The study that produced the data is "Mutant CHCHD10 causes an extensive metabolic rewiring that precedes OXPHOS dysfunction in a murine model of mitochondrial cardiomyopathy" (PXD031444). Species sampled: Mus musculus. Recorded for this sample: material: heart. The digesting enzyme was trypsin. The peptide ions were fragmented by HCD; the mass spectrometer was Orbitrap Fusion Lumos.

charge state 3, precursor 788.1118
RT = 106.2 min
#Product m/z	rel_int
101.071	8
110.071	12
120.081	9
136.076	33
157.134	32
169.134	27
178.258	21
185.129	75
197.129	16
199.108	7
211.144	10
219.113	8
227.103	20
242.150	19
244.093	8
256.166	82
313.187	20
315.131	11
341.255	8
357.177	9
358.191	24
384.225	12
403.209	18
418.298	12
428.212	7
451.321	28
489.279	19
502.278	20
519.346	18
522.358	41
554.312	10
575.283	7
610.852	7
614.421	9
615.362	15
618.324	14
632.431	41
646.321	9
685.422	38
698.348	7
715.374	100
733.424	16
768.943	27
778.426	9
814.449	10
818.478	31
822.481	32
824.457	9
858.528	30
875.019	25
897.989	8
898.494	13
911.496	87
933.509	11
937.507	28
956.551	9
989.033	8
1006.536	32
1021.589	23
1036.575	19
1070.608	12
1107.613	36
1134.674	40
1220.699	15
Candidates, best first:
- IAALQAFADQLIAVDHYAK[+304.2071], 99%
Calculated monoisotopic mass: 2361.3017 Da | Error: +5.0 ppm | Backbone bonds with an ion: 13 of 18 | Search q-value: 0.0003 | Protein's organism: Mus musculus | Precursor neutral mass: 2361.314 Da | Order not fixed by the main ion series: I1-A2, L4-Q5, A8-L11
Peak labels: 451.321 -> y1; 522.358 -> y2; 685.422 -> y3; 822.481 -> y4; 937.507 -> y5; 1036.575 -> y6; 1107.613 -> y7; 554.312 -> y7²⁺; 1220.699 -> y8; 610.852 -> y8²⁺; 824.457 -> y12²⁺; 897.989 -> y13²⁺; 933.509 -> y14²⁺; 185.129 -> b2; 256.166 -> b3; 989.033 -> y15-NH3²⁺; 157.134 -> a2; 313.187 -> int ALQ; 315.131 -> int ADQ; 357.177 -> int DQL; 384.225 -> int AALQ; 428.212 -> int ADQL; 101.071 -> immonium Q; 110.071 -> immonium H; 120.081 -> immonium F; 136.076 -> immonium Y; 898.494 -> y13²⁺ M+1